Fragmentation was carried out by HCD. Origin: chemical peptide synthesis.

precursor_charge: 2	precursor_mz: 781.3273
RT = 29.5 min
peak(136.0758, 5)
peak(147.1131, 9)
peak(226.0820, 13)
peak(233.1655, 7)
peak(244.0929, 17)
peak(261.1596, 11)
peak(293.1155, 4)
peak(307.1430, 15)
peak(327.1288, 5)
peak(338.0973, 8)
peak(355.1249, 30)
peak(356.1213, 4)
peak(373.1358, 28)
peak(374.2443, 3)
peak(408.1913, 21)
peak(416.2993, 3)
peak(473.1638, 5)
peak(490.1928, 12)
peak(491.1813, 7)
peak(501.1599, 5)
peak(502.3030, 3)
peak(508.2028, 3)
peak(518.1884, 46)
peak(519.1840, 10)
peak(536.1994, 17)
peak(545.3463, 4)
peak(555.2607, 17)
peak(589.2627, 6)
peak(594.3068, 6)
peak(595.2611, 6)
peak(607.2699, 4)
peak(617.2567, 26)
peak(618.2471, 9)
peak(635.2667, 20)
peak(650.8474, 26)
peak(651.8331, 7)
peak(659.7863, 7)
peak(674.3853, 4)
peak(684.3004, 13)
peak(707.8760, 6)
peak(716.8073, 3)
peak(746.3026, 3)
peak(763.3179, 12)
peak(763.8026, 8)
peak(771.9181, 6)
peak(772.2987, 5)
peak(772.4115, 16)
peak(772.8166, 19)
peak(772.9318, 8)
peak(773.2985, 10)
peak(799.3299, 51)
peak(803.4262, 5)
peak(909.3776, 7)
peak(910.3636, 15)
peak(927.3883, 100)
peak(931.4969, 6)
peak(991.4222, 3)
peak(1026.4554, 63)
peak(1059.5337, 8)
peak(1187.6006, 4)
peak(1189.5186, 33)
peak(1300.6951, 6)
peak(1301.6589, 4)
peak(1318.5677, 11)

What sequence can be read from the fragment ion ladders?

The precursor, m/z 781.3273 with charge state 2+, has neutral mass 1560.640 Da.

Stepping through the y ions from the C-terminus, beginning from water plus a proton (19.018):
y1 147.1131: +128.0953 = K
y2 307.1430: +160.0299 = C(+57.02)
y3 408.1913: +101.0483 = T
y4 555.2607: +147.0694 = F
y5 684.3004: +129.0397 = E
y6 799.3299: +115.0295 = D
y7 927.3883: +128.0584 = Q
y8 1026.4554: +99.0671 = V
y9 1189.5186: +163.0632 = Y
y10 1318.5677: +129.0491 = E
From the end of the y ladder to the whole peptide (MH+): 243.08 = possibly D + Q, or E + N (order not shown)

b series from the N-terminal end, starting value H+ (1.007):
b2 244.0929: +243.0856 = possibly D + Q, or E + N, or G + W (order not shown)
b3 373.1358: +129.0429 = E
b4 536.1994: +163.0636 = Y
b5 635.2667: +99.0673 = V

From these steps alone: (243.0856 Da)EYVQDEFTC[Carbamidomethyl]K.

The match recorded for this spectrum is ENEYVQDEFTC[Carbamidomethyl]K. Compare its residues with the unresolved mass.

EN accounts for the 243.0856 gap (calc. 243.086).
Whole peptide: calculated 1560.640 Da, measured 1560.640.

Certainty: high
Peak identities: y1 147.1131, y2 307.1430, y3 408.1913, y4 555.2607, y5 684.3004, y6 799.3299, y7 927.3883, y8 1026.4554, y9 1189.5186, y9++ 595.2611, y10 1318.5677, y10++ 659.7863, y11++ 716.8073, b2 244.0929, b3 373.1358, b4 536.1994, b5 635.2667, y7-H2O 909.3776, y7-NH3 910.3636, b2-H2O 226.0820, b3-H2O 355.1249, b4-H2O 518.1884, b5-H2O 617.2567, b5-NH3 618.2471, b6-NH3 746.3026, a4 508.2028, a5 607.2699, precursor-NH3++ 772.8166, int(EY) 293.1155, imm(Y) 136.0758
Looks chimeric with: FILQQQEEERIK (2+), giving b2 261.1596, b3 374.2443, y3 416.2993, b4 502.3030, y5 674.3853, y6 803.4262, y9 1187.6006, y10 1300.6951